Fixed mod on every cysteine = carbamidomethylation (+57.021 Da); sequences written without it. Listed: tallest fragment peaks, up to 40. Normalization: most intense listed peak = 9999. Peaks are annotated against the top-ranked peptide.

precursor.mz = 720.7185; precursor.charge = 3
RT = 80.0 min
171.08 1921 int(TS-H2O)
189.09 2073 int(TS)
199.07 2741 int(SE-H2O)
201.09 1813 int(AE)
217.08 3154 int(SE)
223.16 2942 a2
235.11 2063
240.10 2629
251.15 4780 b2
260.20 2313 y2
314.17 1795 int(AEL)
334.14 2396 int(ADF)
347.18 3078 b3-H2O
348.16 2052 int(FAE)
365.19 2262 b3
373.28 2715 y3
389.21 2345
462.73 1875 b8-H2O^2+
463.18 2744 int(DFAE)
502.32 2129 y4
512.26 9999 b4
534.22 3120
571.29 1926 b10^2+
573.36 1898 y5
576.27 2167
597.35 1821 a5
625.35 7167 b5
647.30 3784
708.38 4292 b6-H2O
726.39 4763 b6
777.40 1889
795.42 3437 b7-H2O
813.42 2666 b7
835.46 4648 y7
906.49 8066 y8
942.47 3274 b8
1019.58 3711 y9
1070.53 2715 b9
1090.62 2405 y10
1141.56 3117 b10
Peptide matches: {"HLNFLTSEQALADFAELIK": "confident, 99%"}
Theoretical neutral mass: 2159.1263 Da | Precursor mass error: +3.4 ppm | Intensity explained: 86% | Bonds covered: 15 of 18 | Source protein: Lysosomal Pro-X carboxypeptidase (PRCP, P42785) | Taxon: Homo sapiens | Precursor neutral mass: 2159.134 Da

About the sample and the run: The sample under study is from Homo sapiens. The digestion used trypsin. MS/MS acquired on Q Exactive HF.